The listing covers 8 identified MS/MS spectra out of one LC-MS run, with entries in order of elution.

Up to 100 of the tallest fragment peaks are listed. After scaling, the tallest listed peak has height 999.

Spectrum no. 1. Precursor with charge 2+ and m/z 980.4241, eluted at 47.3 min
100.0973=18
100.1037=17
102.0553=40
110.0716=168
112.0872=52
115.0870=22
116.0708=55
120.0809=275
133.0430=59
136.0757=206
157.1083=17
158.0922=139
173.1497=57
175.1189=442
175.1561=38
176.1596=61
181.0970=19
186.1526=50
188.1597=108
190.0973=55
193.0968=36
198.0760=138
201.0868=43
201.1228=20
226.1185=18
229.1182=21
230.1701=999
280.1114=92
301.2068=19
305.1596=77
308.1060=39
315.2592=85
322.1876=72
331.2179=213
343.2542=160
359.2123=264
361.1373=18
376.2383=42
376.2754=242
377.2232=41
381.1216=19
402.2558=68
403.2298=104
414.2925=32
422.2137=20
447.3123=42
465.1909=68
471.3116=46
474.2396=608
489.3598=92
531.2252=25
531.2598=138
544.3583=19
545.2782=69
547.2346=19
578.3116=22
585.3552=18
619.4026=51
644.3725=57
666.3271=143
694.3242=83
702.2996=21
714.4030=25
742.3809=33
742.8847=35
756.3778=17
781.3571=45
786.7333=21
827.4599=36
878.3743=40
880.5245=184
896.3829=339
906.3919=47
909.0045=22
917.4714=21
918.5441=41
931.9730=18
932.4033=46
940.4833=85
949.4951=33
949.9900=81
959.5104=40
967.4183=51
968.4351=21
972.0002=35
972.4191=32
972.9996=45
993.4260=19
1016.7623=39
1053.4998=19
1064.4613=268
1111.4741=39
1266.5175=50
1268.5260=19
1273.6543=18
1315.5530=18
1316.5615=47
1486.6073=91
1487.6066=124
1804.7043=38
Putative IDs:
1. (tmt)-EDGYSDASGFGYC(cam)FR [secure]
Formula: C83[13C]4H119N20[15N]O29S
Error: +1.5 ppm
Measured neutral mass: 1958.834 Da
Marked peaks: 102.0553 = E immonium, 112.0872 = R-17 immonium, 120.0809 = F immonium, 133.0430 = C(cam) immonium, 136.0757 = Y immonium, 157.1083 = y1-18, 158.0922 = y1-17, 175.1189 = y1, 230.1701 = cleaved tag, 280.1114 = int(C(cam)F-28), 305.1596 = y2-17, 308.1060 = int(C(cam)F), 322.1876 = y2, 331.2179 = a1, 359.2123 = b1, 361.1373 = int(SDAS), 381.1216 = int(GYC(cam)), 465.1909 = y3-17, 474.2396 = b2, 531.2598 = b3, 666.3271 = a4, 694.3242 = b4, 702.2996 = y5, 781.3571 = b5, 878.3743 = b6-18, 896.3829 = b6, 906.3919 = y7, 967.4183 = b7, 993.4260 = y8, 1064.4613 = y9, 1111.4741 = b9, 1266.5175 = y11, 1315.5530 = b11, 1486.6073 = y13, 1487.6066 = y13 isotope

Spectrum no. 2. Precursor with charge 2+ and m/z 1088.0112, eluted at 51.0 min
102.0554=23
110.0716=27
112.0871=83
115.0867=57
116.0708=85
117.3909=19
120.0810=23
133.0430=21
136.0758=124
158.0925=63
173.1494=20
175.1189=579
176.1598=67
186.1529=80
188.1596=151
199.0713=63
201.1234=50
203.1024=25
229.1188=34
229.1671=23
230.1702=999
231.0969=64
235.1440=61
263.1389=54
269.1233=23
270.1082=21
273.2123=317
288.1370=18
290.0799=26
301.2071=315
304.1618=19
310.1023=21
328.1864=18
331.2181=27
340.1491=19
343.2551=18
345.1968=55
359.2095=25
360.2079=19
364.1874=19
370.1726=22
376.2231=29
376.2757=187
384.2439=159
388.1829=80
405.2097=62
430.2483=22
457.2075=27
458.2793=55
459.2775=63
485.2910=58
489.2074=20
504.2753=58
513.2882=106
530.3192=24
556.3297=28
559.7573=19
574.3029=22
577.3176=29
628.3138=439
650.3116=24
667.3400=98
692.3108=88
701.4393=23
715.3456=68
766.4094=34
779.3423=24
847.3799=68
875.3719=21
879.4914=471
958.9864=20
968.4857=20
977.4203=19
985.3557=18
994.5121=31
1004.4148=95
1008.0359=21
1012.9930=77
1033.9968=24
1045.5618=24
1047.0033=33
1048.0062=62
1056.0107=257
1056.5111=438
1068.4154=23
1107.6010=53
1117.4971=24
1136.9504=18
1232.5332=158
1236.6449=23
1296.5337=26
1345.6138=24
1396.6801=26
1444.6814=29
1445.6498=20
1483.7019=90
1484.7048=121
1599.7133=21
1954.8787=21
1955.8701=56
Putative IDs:
1. (tmt)-AM(ox)EDSC(cam)ELDLVYVTER [secure]
Formula: C88[13C]4H148N21[15N]O34S2
Error: +0.2 ppm
Measured neutral mass: 2174.008 Da
Marked peaks: 102.0554 = E immonium, 112.0871 = R-17 immonium, 133.0430 = C(cam) immonium, 136.0758 = Y immonium, 158.0925 = y1-17, 175.1189 = y1, 230.1702 = cleaved tag, 273.2123 = a1, 301.2071 = b1, 304.1618 = y2, 328.1864 = int(DLV), 364.1874 = int(YVT), 376.2231 = int(LVY), 384.2439 = b2-64, 388.1829 = y3-17, 405.2097 = y3, 504.2753 = y4, 513.2882 = b3-64, 628.3138 = b4-64, 650.3116 = y5-17, 667.3400 = y5, 692.3108 = b4, 715.3456 = b5-64, 766.4094 = y6, 779.3423 = b5, 875.3719 = b6-64, 879.4914 = y7, 994.5121 = y8, 1004.4148 = b7-64, 1056.0107 = precursor-64^2+, 1056.5111 = precursor-64^2+ isotope, 1068.4154 = b7, 1107.6010 = y9, 1117.4971 = b8-64, 1232.5332 = b9-64, 1236.6449 = y10, 1296.5337 = b9, 1345.6138 = b10-64, 1396.6801 = y11, 1444.6814 = b11-64, 1483.7019 = y12, 1484.7048 = y12 isotope

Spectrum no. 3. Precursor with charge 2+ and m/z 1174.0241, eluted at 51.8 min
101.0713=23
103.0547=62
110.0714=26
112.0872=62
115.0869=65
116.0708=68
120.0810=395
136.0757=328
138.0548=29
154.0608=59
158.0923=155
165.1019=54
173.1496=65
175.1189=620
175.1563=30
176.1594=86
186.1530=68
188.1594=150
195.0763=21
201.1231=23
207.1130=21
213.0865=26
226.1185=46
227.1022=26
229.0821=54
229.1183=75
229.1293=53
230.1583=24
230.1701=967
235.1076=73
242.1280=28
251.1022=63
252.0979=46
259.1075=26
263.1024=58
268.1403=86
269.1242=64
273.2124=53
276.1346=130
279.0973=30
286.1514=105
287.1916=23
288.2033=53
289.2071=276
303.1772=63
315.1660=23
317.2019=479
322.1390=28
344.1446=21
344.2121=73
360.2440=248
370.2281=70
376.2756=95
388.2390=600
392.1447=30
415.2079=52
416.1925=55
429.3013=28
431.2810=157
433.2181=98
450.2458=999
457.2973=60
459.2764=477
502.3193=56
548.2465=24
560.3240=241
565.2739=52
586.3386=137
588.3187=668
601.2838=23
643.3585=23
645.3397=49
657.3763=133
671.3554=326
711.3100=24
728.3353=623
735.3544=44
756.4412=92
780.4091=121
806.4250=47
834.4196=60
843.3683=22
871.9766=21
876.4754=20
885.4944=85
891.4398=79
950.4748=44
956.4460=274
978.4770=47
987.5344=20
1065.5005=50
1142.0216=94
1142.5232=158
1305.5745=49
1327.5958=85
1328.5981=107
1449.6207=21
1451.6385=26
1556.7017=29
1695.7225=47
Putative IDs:
1. (tmt)-SAAEM(ox)YGSSFDLDYDFQR [secure]
Formula: C100[13C]4H148N23[15N]O36S
Error: +1.0 ppm
Measured neutral mass: 2346.034 Da
Marked peaks: 101.0713 = Q immonium, 112.0872 = R-17 immonium, 120.0810 = F immonium, 136.0757 = Y immonium, 158.0923 = y1-17, 175.1189 = y1, 201.1231 = int(DL-28), 207.1130 = int(SF-28), 229.1183 = int(DL), 230.1701 = cleaved tag, 235.1076 = int(SF), 251.1022 = int(DY-28), 263.1024 = int(FD), 276.1346 = int(FQ), 279.0973 = int(DY), 286.1514 = y2-17, 289.2071 = a1, 303.1772 = y2, 317.2019 = b1, 322.1390 = int(SSF), 344.1446 = int(DLD), 360.2440 = a2, 370.2281 = b2-18, 388.2390 = b2, 431.2810 = a3, 433.2181 = y3-17, 450.2458 = y3, 459.2764 = b3, 548.2465 = y4-17, 560.3240 = a4, 565.2739 = y4, 588.3187 = b4, 671.3554 = b5-64, 711.3100 = y5-17, 728.3353 = y5, 735.3544 = b5, 834.4196 = b6-64, 843.3683 = y6, 891.4398 = b7-64, 956.4460 = y7, 978.4770 = b8-64, 1065.5005 = b9-64, 1142.0216 = precursor-64^2+, 1142.5232 = precursor-64^2+ isotope, 1305.5745 = y10, 1327.5958 = b11-64, 1328.5981 = b11-64 isotope, 1449.6207 = y12, 1695.7225 = y14-64

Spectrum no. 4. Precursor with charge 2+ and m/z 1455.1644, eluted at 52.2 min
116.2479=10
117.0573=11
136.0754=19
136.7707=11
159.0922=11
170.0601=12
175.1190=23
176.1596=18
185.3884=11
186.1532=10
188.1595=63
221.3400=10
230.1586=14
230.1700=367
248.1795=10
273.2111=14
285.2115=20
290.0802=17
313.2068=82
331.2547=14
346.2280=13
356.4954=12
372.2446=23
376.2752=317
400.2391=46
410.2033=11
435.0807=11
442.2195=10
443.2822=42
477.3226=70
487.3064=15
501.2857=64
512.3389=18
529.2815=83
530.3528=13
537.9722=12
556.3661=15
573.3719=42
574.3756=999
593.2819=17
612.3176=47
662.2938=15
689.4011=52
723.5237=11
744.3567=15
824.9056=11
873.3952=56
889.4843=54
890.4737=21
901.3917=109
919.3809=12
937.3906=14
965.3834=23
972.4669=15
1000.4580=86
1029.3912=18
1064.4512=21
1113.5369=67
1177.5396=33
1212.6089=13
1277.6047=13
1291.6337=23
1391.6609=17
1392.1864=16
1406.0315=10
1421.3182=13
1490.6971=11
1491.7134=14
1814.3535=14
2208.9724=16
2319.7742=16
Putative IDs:
1. (tmt)-M(ox)SEM(ox)C(cam)EVLVYDSWEAEDPTK(tmt) [probable]
Formula: C119[13C]8H195N25[15N]2O44S3
Error: -2.7 ppm
Measured neutral mass: 2908.314 Da
Marked peaks: 136.0754 = Y immonium, 159.0922 = W immonium, 230.1700 = cleaved tag, 290.0802 = int(C(cam)E), 376.2752 = y1, 400.2391 = b2-64, 477.3226 = y2, 529.2815 = b3-64, 556.3661 = y3-18, 574.3756 = y3, 593.2819 = b3, 689.4011 = y4, 889.4843 = y6, 965.3834 = b6-64, 1029.3912 = b6, 1064.4512 = b7-64, 1177.5396 = b8-64, 1291.6337 = y9

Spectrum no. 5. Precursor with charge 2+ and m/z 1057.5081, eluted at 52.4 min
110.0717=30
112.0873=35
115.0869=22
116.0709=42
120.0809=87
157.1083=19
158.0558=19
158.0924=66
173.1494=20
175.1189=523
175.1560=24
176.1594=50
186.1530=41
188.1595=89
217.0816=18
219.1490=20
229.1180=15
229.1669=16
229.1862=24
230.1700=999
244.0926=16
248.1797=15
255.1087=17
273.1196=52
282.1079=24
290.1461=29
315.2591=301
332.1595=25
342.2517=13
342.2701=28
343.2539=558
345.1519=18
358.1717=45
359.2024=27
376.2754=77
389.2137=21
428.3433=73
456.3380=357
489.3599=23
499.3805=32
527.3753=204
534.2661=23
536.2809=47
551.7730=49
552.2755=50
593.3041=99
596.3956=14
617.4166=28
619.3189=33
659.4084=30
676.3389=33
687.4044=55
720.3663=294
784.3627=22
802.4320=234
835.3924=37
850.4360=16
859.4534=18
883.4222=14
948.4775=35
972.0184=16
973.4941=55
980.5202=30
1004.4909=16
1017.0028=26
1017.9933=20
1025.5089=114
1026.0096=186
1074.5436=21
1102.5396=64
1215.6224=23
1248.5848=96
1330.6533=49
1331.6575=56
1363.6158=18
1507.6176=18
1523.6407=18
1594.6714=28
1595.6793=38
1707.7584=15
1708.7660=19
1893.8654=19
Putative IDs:
1. (tmt)-LLAC(cam)DGNEIDTM(ox)FVDR [secure]
Formula: C86[13C]4H145N22[15N]O31S2
Error: -0.3 ppm
Measured neutral mass: 2113.002 Da
Marked peaks: 112.0873 = R-17 immonium, 120.0809 = F immonium, 157.1083 = y1-18, 158.0924 = y1-17, 175.1189 = y1, 217.0816 = int(DT), 229.1180 = int(ID), 230.1700 = cleaved tag, 244.0926 = int(NE), 273.1196 = y2-17, 290.1461 = y2, 315.2591 = a1, 343.2539 = b1, 389.2137 = y3, 428.3433 = a2, 456.3380 = b2, 499.3805 = a3, 527.3753 = b3, 536.2809 = y4, 619.3189 = y5-64, 659.4084 = a4, 687.4044 = b4, 720.3663 = y6-64, 784.3627 = y6, 802.4320 = b5, 835.3924 = y7-64, 859.4534 = b6, 948.4775 = y8-64, 973.4941 = b7, 1025.5089 = precursor-64^2+, 1026.0096 = precursor-64^2+ isotope, 1074.5436 = a8, 1102.5396 = b8, 1215.6224 = b9, 1248.5848 = y11-64, 1330.6533 = b10, 1331.6575 = b10 isotope, 1363.6158 = y12-64, 1523.6407 = y13-64, 1594.6714 = y14-64, 1595.6793 = y14-64 isotope, 1707.7584 = y15-64, 1708.7660 = b13-17

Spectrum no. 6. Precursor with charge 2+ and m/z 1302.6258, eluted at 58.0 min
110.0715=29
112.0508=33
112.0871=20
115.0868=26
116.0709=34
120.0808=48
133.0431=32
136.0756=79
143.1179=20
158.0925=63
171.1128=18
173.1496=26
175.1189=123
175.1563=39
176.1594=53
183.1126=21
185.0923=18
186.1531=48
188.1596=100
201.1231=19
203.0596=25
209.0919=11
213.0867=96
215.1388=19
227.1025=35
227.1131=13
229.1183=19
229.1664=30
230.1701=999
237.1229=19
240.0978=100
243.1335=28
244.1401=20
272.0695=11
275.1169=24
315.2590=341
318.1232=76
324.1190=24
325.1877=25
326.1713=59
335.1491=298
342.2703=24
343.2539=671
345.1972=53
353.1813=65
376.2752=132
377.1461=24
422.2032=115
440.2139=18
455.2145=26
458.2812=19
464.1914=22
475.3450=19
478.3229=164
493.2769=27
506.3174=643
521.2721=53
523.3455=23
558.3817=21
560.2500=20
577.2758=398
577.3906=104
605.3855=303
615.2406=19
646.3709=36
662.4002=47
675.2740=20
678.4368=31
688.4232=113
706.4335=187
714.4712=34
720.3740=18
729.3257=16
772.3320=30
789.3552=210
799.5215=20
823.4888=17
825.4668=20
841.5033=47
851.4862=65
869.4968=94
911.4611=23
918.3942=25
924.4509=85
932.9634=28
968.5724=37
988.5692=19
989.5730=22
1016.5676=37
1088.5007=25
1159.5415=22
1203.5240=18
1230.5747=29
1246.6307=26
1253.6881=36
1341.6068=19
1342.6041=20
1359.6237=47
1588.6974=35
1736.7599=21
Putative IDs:
1. (tmt)-LYVTYFGGDEAAGLEPDLEC(cam)R [secure]
Formula: C113[13C]4H175N26[15N]O38S
Error: -1.8 ppm
Measured neutral mass: 2603.237 Da
Marked peaks: 112.0871 = R-17 immonium, 120.0808 = F immonium, 133.0431 = C(cam) immonium, 136.0756 = Y immonium, 143.1179 = int(GL-28), 158.0925 = y1-17, 171.1128 = int(GL), 175.1189 = y1, 183.1126 = int(VT-18), 185.0923 = int(PD-28), 201.1231 = int(VT), 209.0919 = int(EP-18), 213.0867 = int(PD), 215.1388 = int(LE-28), 227.1025 = int(EP), 229.1183 = int(DL), 230.1701 = cleaved tag, 243.1335 = int(LE), 315.2590 = a1, 318.1232 = y2-17, 326.1713 = int(PDL), 335.1491 = y2, 343.2539 = b1, 377.1461 = int(FGGD), 455.2145 = int(LEPD), 464.1914 = y3, 478.3229 = a2, 506.3174 = b2, 560.2500 = y4-17, 577.2758 = y4, 577.3906 = a3, 605.3855 = b3, 615.2406 = int(PDLEC(cam)), 675.2740 = y5-17, 678.4368 = a4, 688.4232 = b4-18, 706.4335 = b4, 772.3320 = y6-17, 789.3552 = y6, 841.5033 = a5, 851.4862 = b5-18, 869.4968 = b5, 918.3942 = y7, 988.5692 = a6, 989.5730 = a6 isotope, 1016.5676 = b6, 1088.5007 = y9, 1159.5415 = y10, 1230.5747 = y11, 1341.6068 = y12-18, 1342.6041 = y12-17, 1359.6237 = y12, 1588.6974 = y15

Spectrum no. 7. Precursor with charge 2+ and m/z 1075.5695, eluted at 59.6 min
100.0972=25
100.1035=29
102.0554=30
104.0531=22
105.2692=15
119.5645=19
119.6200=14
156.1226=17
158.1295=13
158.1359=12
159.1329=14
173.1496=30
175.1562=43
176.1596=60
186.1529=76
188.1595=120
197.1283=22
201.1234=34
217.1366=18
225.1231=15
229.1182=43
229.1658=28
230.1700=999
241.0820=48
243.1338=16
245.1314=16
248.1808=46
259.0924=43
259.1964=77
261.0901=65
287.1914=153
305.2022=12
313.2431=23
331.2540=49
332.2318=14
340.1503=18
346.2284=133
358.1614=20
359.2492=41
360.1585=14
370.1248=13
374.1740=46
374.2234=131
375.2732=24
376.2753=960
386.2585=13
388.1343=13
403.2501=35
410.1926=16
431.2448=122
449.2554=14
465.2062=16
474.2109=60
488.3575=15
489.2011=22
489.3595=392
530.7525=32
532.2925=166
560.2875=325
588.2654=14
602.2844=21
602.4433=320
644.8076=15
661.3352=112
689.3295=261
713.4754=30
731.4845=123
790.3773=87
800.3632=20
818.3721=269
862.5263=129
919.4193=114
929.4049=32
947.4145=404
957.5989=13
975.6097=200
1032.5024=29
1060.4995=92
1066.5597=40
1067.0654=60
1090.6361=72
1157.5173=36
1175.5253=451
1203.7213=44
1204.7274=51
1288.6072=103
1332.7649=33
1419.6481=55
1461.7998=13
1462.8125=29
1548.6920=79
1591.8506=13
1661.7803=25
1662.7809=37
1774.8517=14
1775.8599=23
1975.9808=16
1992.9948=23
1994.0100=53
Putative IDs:
1. (tmt)-GSGEEEEIDIMELLK(tmt) [secure]
Formula: C87[13C]8H158N18[15N]2O33S
Error: +0.7 ppm
Measured neutral mass: 2149.124 Da
Marked peaks: 102.0554 = E immonium, 104.0531 = M immonium, 201.1234 = int(ID-28), 217.1366 = int(IM-28), 225.1231 = int(EI-18), 229.1182 = int(ID), 230.1700 = cleaved tag, 241.0820 = int(EE-18), 243.1338 = int(EI), 245.1314 = int(IM), 259.0924 = int(EE), 259.1964 = a1, 261.0901 = int(ME), 287.1914 = b1, 340.1503 = int(EID-18), 346.2284 = a2, 358.1614 = int(EID), 359.2492 = y1-17, 360.1585 = int(DIM), 370.1248 = int(EEE-18), 374.1740 = int(IME), 374.2234 = b2, 376.2753 = y1, 388.1343 = int(EEE), 403.2501 = a3, 431.2448 = b3, 489.2011 = int(DIME), 489.3595 = y2, 532.2925 = a4, 560.2875 = b4, 602.4433 = y3, 661.3352 = a5, 689.3295 = b5, 713.4754 = y4-18, 731.4845 = y4, 790.3773 = a6, 800.3632 = b6-18, 818.3721 = b6, 862.5263 = y5, 919.4193 = a7, 929.4049 = b7-18, 947.4145 = b7, 957.5989 = y6-18, 975.6097 = y6, 1032.5024 = a8, 1060.4995 = b8, 1066.5597 = precursor-18^2+, 1067.0654 = precursor-18^2+ isotope, 1090.6361 = y7, 1157.5173 = b9-18, 1175.5253 = b9, 1203.7213 = y8, 1204.7274 = y8 isotope, 1288.6072 = b10, 1332.7649 = y9, 1419.6481 = b11, 1461.7998 = y10, 1548.6920 = b12, 1661.7803 = b13, 1662.7809 = b13 isotope, 1774.8517 = b14, 1775.8599 = b14 isotope

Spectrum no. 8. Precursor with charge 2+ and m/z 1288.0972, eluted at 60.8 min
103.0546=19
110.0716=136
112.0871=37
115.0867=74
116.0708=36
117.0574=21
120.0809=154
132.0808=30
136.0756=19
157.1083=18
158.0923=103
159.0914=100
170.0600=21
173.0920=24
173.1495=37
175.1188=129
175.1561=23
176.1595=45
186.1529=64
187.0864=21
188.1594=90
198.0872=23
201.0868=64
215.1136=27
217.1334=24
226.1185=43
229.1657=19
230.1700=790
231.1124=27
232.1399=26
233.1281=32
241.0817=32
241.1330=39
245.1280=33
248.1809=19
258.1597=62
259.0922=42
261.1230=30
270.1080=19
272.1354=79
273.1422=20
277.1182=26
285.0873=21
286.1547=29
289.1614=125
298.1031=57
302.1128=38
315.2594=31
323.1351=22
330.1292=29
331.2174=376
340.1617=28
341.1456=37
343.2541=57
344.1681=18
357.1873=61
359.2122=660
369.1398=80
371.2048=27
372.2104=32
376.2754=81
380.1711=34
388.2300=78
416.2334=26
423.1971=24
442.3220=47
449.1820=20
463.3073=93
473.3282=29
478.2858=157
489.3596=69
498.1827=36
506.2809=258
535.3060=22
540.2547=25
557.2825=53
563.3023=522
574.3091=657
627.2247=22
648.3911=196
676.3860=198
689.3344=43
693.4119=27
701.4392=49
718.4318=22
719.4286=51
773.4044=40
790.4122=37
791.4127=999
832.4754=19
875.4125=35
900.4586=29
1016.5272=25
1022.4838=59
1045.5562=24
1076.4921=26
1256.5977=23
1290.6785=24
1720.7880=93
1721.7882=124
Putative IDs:
1. (tmt)-EFGIDPQNM(ox)FEFWDWVGGR [secure]
Formula: C117[13C]4H164N27[15N]O33S
Error: -1.6 ppm
Measured neutral mass: 2574.180 Da
Marked peaks: 112.0871 = R-17 immonium, 120.0809 = F immonium, 157.1083 = y1-18, 158.0923 = y1-17, 159.0914 = W immonium, 175.1188 = y1, 215.1136 = y2-17, 226.1185 = int(PQ), 230.1700 = cleaved tag, 232.1399 = y2, 258.1597 = int(WV-28), 272.1354 = y3-17, 277.1182 = int(FE), 286.1547 = int(WV), 289.1614 = y3, 302.1128 = int(WD), 331.2174 = a1, 340.1617 = int(PQN), 341.1456 = int(DPQ), 359.2122 = b1, 371.2048 = y4-17, 388.2300 = y4, 449.1820 = int(FWD), 478.2858 = a2, 506.2809 = b2, 535.3060 = a3, 557.2825 = y5-17, 563.3023 = b3, 574.3091 = y5, 648.3911 = a4, 676.3860 = b4, 689.3344 = y6, 773.4044 = b5-18, 791.4127 = b5, 875.4125 = y7, 1016.5272 = b7, 1022.4838 = y8, 1720.7880 = y14-64, 1721.7882 = y14-64 isotope

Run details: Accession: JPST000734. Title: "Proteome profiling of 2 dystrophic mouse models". The biological source of the sample is Mus musculus. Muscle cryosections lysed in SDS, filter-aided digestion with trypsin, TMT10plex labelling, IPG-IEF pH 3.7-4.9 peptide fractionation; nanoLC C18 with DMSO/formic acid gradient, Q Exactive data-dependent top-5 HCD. Recorded for this sample: strain: C57BL/6 background; material: tibialis anterior muscle; health: mixed: healthy and Duchenne muscular dystrophy models; time: 16 weeks of age; multiplexed genotypes: wild type, mdx, mdx52 (3 mice each); fraction: IEF fraction 07. The digestion used trypsin. Instrument: Q Exactive (fragmentation by HCD).